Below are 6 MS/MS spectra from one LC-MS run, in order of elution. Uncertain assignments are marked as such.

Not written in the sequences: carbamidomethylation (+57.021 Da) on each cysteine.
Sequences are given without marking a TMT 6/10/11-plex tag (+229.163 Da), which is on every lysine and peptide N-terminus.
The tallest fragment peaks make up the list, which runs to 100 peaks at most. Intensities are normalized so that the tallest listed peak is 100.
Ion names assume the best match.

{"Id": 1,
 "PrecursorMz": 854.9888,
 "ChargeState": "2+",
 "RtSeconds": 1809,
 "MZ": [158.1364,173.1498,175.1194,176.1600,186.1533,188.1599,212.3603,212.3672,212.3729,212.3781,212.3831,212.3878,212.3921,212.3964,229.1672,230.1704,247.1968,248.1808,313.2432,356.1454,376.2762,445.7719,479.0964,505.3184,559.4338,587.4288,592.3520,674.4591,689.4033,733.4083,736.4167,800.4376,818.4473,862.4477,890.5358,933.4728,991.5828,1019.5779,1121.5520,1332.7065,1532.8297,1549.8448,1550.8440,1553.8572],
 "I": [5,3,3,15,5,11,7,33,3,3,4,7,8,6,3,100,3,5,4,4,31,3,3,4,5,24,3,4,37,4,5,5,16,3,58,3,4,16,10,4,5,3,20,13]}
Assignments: 376.2762 y1 +K | 505.3184 y2 +E | 592.3520 y3 +S | 689.4033 y4 +P | 818.4473 y5 +E | 933.4728 y6 +D | 1121.5520 y8 +ST | 587.4288 b1 +K | 674.4591 b2 +S | 890.5358 b4 +TD | 445.7719 b4++ | 1019.5779 b5 +E | 1332.7065 b8 +PSE | 800.4376 y5-H2O | 559.4338 a1 | 991.5828 a5 | 230.1704 whole tag
Rank 1: KSTDEPSEK picked at isotope +1
Estimated confidence: 99%
Molecular formula: C65[13C]12H129N14[15N]3O25
Share of listed intensity explained: 64%
Bonds covered: 8 of 8
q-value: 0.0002
Order not shown by the fragments: none

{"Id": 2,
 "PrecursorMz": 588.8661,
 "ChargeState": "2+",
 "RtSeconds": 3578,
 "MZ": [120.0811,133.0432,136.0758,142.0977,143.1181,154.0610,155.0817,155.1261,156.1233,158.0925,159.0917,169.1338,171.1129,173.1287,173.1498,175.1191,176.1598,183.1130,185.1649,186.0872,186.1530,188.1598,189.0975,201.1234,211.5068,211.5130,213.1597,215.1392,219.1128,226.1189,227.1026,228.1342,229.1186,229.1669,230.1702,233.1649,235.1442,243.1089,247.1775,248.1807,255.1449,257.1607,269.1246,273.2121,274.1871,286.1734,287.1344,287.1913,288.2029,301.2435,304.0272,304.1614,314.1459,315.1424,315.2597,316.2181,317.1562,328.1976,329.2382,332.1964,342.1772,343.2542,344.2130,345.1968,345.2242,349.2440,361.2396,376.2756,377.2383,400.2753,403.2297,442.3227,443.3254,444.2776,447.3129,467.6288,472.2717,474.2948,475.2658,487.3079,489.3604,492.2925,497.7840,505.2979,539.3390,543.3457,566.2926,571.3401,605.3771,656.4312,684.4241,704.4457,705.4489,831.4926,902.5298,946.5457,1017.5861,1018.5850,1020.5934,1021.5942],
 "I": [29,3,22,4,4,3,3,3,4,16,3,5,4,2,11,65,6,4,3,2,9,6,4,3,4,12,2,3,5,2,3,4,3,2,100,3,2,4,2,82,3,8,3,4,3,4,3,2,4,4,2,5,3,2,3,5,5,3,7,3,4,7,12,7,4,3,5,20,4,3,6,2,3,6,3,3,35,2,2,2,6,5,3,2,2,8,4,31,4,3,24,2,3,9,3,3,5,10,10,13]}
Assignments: 175.1191 y1 +R | 274.1871 y2 +V | 345.2242 y3 +A | 492.2925 y4 +F | 605.3771 y5 +I | 704.4457 y6 +V | 344.2130 b1 +N | 472.2717 b2 +Q | 571.3401 b3 +V | 684.4241 b4 +I | 831.4926 b5 +F | 902.5298 b6 +A | 158.0925 y1-NH3 | 257.1607 y2-NH3 | 328.1976 y3-NH3 | 475.2658 y4-NH3 | 316.2181 a1 | 444.2776 a2 | 543.3457 a3 | 656.4312 a4 | 332.1964 int(IFA) | 120.0811 imm F | 230.1702 whole tag | 705.4489 y6 isotope
Rank 1: NQVIFAVR picked at isotope +1
Estimated confidence: 90%
Molecular formula: C51[13C]4H91N14[15N]O13
Share of listed intensity explained: 47%
Bonds covered: 7 of 7
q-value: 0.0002
Order not shown by the fragments: none

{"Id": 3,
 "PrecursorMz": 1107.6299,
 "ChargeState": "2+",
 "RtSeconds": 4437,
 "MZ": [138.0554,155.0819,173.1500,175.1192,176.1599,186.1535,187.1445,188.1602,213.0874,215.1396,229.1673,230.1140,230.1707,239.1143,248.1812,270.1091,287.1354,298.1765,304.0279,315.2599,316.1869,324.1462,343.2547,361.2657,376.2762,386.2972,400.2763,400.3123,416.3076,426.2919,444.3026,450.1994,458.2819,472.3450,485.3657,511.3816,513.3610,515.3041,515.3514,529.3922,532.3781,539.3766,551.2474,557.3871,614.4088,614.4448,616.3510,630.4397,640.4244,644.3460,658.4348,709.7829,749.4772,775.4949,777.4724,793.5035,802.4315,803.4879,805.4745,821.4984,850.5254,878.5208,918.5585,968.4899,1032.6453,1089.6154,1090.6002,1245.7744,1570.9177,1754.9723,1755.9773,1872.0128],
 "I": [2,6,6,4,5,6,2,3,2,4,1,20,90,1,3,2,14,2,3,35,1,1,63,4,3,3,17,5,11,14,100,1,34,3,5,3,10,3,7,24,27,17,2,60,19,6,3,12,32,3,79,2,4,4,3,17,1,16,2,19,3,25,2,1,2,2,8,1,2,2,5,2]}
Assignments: 175.1192 y1 +R | 532.3781 y2 +K | 805.4745 y5 +ASD | 918.5585 y6 +L | 1245.7744 y9 +TII | 1754.9723 y13 | 343.2547 b1 +I | 458.2819 b2 +N[+0.9840] | 515.3041 b3 +G | 644.3460 b4 +E | 515.3514 y2-NH3 | 315.2599 a1 | 616.3510 a4 | 230.1707 whole tag | 1755.9773 y13 isotope
Rank 1: IN[+0.9840]GEWHTIILASDKR picked at isotope +2
Estimated confidence: 60%

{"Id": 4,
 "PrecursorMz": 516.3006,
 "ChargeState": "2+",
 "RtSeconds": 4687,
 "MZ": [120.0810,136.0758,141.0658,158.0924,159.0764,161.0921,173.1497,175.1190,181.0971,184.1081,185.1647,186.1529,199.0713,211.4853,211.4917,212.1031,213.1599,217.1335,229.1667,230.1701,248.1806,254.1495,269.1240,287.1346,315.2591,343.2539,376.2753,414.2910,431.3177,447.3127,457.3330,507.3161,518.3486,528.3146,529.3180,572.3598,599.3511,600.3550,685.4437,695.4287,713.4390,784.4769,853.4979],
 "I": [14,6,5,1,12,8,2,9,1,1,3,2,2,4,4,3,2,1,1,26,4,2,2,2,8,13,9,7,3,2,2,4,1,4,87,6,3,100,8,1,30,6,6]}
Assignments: 161.0921 y2 +AA | 343.2539 b1 +I | 414.2910 b2 +A | 529.3180 b3 +D | 600.3550 b4 +A | 713.4390 b5 +L | 784.4769 b6 +A | 695.4287 b5-H2O | 853.4979 b7-H2O | 315.2591 a1 | 572.3598 a4 | 685.4437 a5 | 141.0658 int(AS-H2O) | 159.0764 int(AS) | 230.1701 whole tag
Rank 1: IADALASAA
Estimated confidence: 99%
Molecular formula: C42[13C]4H79N10[15N]O15
Share of listed intensity explained: 78%
Bonds covered: 7 of 8
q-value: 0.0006
Order not shown by the fragments: none

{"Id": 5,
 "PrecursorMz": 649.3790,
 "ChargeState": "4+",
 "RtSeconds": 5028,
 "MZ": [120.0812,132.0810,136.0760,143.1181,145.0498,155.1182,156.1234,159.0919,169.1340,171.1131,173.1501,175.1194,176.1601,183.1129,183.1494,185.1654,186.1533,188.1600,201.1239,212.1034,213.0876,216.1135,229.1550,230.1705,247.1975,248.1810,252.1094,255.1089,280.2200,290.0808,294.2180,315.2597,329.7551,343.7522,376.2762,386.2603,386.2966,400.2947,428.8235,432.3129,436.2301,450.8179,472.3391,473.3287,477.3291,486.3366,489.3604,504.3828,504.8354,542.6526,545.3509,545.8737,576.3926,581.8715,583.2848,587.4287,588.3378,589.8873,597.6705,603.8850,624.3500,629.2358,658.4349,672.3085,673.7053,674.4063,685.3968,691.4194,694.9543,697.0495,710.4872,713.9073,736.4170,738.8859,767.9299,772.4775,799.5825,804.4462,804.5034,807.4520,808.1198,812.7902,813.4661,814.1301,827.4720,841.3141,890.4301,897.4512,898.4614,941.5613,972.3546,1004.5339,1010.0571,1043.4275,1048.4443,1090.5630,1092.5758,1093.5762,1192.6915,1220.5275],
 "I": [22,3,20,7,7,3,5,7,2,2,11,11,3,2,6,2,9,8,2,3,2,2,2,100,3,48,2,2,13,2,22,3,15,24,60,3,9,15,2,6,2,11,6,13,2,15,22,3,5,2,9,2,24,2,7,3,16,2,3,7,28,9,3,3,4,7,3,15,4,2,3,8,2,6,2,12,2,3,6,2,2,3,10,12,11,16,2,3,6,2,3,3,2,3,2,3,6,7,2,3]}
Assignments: 376.2762 y1 +K | 489.3604 y2 +L | 576.3926 y3 +S | 691.4194 y4 +D | 804.5034 y5 +L | 941.5613 y6 +H | 738.8859 y11++ | 898.4614 y14++ +TAF | 1004.5339 y16++ +VI | 587.4287 b1 +K | 294.2180 b1++ | 343.7522 b2++ +V | 799.5825 b3 +I | 400.2947 b3++ | 450.8179 b4++ +T | 486.3366 b5++ +A | 685.3968 b8++ +FND[+21.9819] | 713.9073 b9++ +G | 827.4720 b11++ +LN | 597.6705 b12+++ +H | 1010.0571 b14++ +LD | 673.7053 b14+++ | 477.3291 b5-H2O++ | 120.0812 imm F | 230.1705 whole tag
Rank 1: KVITAFNDGLNHLDSLK, carrying a sodium ion in place of a proton (+21.982 Da) at an undetermined site
Estimated confidence: 90%

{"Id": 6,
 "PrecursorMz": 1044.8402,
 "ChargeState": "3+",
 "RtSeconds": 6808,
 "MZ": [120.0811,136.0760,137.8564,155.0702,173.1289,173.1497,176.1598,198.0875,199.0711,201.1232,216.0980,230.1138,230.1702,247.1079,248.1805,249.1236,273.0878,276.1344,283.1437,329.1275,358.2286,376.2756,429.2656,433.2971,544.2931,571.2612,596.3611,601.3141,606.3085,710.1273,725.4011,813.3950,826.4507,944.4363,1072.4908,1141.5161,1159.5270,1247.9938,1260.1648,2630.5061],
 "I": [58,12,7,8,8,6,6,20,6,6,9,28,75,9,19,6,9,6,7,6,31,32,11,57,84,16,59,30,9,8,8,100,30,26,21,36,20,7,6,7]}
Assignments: 376.2756 y1 +K | 433.2971 y2 +G | 596.3611 y3 +Y | 725.4011 y4 +E | 826.4507 y5 +T | 358.2286 b1 +Q | 429.2656 b2 +A | 544.2931 b3 +D | 601.3141 b4 +G | 813.3950 b6 +PD | 944.4363 b7 +M | 1072.4908 b8 +Q | 1159.5270 b9 +S | 1141.5161 b9-H2O | 173.1289 int(SL-CO) | 198.0875 int(QS-H2O) | 201.1232 int(SL) | 216.0980 int(QS) | 230.1138 int(TQ) | 249.1236 int(FT) | 276.1344 int(FQ) | 120.0811 imm F | 136.0760 imm Y | 230.1702 whole tag
Rank 1: QADGPDMQSLFTQYFQSMTEYGK picked at isotope +2
Estimated confidence: 98%
Molecular formula: C133[13C]8H210N30[15N]2O44S2
Share of listed intensity explained: 85%
Bonds covered: 13 of 22
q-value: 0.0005
Order not shown by the fragments: P5-D6, L10-M18

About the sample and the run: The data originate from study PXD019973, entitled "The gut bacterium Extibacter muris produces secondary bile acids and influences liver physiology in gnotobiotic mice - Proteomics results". Organism of origin: Mus musculus. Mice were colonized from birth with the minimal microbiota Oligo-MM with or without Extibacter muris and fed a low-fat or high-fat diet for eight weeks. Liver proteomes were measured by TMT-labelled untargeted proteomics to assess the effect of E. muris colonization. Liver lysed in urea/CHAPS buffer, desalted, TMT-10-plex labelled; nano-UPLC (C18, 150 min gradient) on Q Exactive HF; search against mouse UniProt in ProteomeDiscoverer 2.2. Enzyme: trypsin. The instrument was Q Exactive HF.